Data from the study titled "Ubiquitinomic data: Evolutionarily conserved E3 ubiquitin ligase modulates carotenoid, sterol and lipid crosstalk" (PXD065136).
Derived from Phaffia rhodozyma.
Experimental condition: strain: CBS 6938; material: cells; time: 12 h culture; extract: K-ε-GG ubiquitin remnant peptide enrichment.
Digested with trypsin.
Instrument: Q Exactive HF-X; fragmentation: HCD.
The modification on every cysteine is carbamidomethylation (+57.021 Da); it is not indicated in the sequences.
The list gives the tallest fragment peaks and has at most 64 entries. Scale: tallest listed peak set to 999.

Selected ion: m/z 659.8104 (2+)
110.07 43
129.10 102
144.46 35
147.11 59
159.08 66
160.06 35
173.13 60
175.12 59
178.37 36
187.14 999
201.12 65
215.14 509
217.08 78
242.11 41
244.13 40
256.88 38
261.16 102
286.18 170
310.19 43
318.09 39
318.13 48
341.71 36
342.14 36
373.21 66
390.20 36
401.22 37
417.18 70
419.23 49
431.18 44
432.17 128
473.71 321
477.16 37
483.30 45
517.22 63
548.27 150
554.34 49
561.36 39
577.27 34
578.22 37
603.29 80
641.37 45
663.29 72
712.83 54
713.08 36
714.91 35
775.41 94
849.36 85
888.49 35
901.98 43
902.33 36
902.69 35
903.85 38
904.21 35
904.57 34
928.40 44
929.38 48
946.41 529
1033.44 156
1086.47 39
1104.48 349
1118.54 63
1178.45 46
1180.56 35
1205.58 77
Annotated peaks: 129.10 (y1-H2O) | 147.11 (y1) | 159.08 (AS internal) | 187.14 (a2) | 215.14 (b2) | 242.11 (SPG internal) | 244.13 (y2-NH3) | 261.16 (y2) | 286.18 (b3) | 373.21 (b4) | 390.20 (y3) | 473.71 (y9++) | 517.22 (y10++) | 548.27 (y5) | 663.29 (y6) | 849.36 (y8) | 928.40 (y9-H2O) | 929.38 (y9-NH3) | 946.41 (y9) | 1033.44 (y10) | 1086.47 (y11-H2O) | 1104.48 (y11)
Shortlist:
1. TIASPGEDGTENK (0.99)
Modified residues: none; Elemental formula: C53H87N15O24; Theoretical neutral mass: 1317.6048 Da; Explained intensity: 66%; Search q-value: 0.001; Protein: rRNA 2'-O-methyltransferase fibrillarin (A0A0F7SJM5); Protein's organism: Phaffia rhodozyma; Precursor neutral mass: 1317.606 Da